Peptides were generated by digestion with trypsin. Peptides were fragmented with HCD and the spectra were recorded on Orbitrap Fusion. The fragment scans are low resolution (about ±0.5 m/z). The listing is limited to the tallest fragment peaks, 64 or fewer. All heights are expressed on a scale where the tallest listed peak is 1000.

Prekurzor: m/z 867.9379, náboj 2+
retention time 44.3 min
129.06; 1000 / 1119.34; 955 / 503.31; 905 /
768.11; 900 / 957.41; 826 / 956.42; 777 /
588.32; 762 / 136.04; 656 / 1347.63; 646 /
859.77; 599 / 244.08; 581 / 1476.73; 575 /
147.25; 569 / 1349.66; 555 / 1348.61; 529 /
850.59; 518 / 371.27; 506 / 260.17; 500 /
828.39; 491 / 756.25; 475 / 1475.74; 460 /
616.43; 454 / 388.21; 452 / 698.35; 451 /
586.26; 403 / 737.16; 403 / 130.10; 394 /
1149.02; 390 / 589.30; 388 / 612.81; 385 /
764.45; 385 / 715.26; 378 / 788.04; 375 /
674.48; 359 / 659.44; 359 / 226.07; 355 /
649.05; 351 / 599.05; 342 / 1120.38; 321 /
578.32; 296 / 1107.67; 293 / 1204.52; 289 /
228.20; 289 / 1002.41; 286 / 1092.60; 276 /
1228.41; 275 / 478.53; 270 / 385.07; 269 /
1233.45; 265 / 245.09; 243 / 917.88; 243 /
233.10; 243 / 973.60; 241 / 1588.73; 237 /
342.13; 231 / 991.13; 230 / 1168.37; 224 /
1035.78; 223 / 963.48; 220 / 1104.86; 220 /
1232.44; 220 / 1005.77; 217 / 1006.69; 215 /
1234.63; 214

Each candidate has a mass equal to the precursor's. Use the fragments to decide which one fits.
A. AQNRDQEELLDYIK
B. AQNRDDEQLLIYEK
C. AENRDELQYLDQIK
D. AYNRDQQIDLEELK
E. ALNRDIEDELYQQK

AENRDELQYLDQIK, option C. b and y ions that find a matching peak: 7 for A, 6 for B, 17 for C, 6 for D and 2 for E.

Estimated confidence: 99%
Ion assignments: 129.06 -> y1-H2O | 136.04 -> imm(Y) | 147.25 -> y1 | 260.17 -> y2 | 388.21 -> y3 | 503.31 -> y4 | 586.26 -> b5 | 616.43 -> y5 | 674.48 -> b11^2+ | 698.35 -> b6-NH3 | 715.26 -> b6 | 768.11 -> y12^2+ | 828.39 -> b7 | 956.42 -> b8 | 1204.52 -> a10 | 1347.63 -> b11 | 1348.61 -> b11 isotope | 1475.74 -> b12 | 1588.73 -> b13